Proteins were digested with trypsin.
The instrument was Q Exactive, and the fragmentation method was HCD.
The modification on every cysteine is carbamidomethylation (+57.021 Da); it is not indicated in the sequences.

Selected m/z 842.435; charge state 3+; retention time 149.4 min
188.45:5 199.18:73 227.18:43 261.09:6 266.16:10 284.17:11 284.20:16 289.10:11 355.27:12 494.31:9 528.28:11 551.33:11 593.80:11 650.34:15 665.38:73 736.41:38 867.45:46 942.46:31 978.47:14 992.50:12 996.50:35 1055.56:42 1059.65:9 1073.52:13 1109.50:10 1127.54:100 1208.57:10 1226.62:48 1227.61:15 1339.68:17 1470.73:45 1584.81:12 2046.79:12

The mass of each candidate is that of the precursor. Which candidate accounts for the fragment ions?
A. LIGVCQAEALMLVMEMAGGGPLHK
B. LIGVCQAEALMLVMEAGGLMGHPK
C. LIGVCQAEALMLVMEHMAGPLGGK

Answer: A
b and y ions matched to peaks: 15 for A, 10 for B and 10 for C.

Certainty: 99%
Annotation: 284.17 (y2 +HK), 494.31 (y4 +PL), 551.33 (y5 +G), 665.38 (y7 +GG), 736.41 (y8 +A), 867.45 (y9 +M), 996.50 (y10 +E), 1127.54 (y11 +M), 1226.62 (y12 +V), 1339.68 (y13 +L), 1470.73 (y14 +M), 227.18 (b2 +LI), 284.20 (b3 +G), 942.46 (b9), 1055.56 (b10 +L), 266.16 (y2-H2O), 978.47 (y10-H2O), 199.18 (a2), 261.09 (internal-ME), 289.10 (internal-CQ)